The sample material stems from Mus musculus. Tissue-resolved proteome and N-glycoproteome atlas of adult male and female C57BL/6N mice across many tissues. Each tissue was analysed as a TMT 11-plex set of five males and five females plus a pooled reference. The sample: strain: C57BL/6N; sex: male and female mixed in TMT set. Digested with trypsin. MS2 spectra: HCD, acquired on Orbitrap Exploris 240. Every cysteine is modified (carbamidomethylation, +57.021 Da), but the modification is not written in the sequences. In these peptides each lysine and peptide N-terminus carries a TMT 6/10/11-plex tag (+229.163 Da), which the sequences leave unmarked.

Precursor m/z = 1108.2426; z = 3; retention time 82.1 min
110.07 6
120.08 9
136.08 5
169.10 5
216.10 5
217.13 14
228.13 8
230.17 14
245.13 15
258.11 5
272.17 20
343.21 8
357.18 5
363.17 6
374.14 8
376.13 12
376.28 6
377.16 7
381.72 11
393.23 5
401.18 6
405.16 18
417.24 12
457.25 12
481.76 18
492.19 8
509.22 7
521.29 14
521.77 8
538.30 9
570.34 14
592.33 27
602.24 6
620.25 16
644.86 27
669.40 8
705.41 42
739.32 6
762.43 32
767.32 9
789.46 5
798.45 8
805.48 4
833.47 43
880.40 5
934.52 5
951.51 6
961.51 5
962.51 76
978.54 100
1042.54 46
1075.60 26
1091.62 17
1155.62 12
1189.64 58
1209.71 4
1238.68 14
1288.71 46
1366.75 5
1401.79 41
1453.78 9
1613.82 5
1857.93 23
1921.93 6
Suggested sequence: YQALGAELNVLPFCSQFIPM[+15.9949]EVINAPR
Reliability: secure, 99%
Modifications: oxidation on M20
Theoretical neutral mass: 3321.7093 Da
Share of listed intensity explained: 86%
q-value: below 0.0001
From protein: Cytosolic 10-formyltetrahydrofolate dehydrogenase (Aldh1l1, Q8R0Y6)
Position in protein: 73-99
Protein's organism: Mus musculus
Neutral mass: 3321.706 Da
Residues whose order the peaks leave open: P12-F17, P19-M20, P26-R27
Peak assignments:
110.07 6 ?
120.08 9 immonium F
136.08 5 immonium Y
169.10 5 int(AP)
216.10 5 int(SQ)
217.13 14 int(PF-CO)
228.13 8 int(LN)
230.17 14 cleaved tag
245.13 15 int(PF)
258.11 5 int(GAE)
272.17 20 y2
343.21 8 y3
357.18 5 int(ELN)
363.17 6 int(SQF)
374.14 8 int(PM[+15.9949]E)
376.13 12 int(CSQ)
376.28 6 ?
377.16 7 ?
381.72 11 ?
393.23 5 b1
401.18 6 ?
405.16 18 int(PFC)
417.24 12 ?
457.25 12 y4
481.76 18 ?
492.19 8 int(PFCS)
509.22 7 ?
521.29 14 b2
521.77 8 y9^2+
538.30 9 ?
570.34 14 y5
592.33 27 b3
602.24 6 ?
620.25 16 int(PFCSQ)
644.86 27 ?
669.40 8 y6
705.41 42 b4
739.32 6 ?
762.43 32 b5
767.32 9 int(PFCSQF)
789.46 5 ?
798.45 8 y7
805.48 4 a6
833.47 43 b6
880.40 5 ?
934.52 5 a7
951.51 6 ?
961.51 5 ?
962.51 76 b7
978.54 100 y9-CH4SO
1042.54 46 y9
1075.60 26 b8
1091.62 17 y10-CH4SO
1155.62 12 y10
1189.64 58 b9
1209.71 4 ?
1238.68 14 y11-CH4SO
1288.71 46 b10
1366.75 5 y12-CH4SO
1401.79 41 b11
1453.78 9 y13-CH4SO
1613.82 5 y14-CH4SO
1857.93 23 y16-CH4SO
1921.93 6 y16